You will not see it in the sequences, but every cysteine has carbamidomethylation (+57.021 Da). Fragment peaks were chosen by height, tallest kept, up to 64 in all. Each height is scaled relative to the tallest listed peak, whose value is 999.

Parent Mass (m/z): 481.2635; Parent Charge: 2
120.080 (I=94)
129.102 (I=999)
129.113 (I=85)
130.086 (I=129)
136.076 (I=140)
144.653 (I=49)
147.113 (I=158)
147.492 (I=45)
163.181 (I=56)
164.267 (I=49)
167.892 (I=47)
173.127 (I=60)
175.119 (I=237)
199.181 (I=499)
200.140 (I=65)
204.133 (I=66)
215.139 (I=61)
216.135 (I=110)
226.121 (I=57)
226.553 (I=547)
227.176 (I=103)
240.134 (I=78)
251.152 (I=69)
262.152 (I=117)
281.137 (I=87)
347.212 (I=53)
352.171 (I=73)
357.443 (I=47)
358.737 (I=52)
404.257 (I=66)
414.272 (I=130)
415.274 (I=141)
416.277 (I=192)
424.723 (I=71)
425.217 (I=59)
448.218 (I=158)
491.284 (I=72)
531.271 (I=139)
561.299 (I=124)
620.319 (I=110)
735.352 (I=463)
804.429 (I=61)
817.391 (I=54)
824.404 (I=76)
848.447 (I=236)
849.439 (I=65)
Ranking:
  LLDESKEK: 99%
Elemental formula: C41H72N10O16
Mass error: -0.3 ppm
Cleavages seen: 6 of 7
Protein: Dihydrolipoyl dehydrogenase (lpdA, A0ABX5QR84)
Location: 57-64
Species: Fervidobacterium changbaicum
Precursor neutral mass: 960.512 Da
Interpreted peaks: {"y1-H2O": 129.102, "y1-NH3": 130.086, "y1": 147.113, "a2": 199.181, "b2": 227.176, "y3": 404.257, "y7++": 424.723, "y4": 491.284, "y5": 620.319, "y6": 735.352, "y7": 848.447}

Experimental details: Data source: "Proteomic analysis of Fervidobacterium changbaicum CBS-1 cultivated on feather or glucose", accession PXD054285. In terms of species, the sample is from Fervidobacterium changbaicum. Recorded for this sample: strain: CBS-1; genome: CP026721. Digested with trypsin. The instrument used was Orbitrap Exploris 480.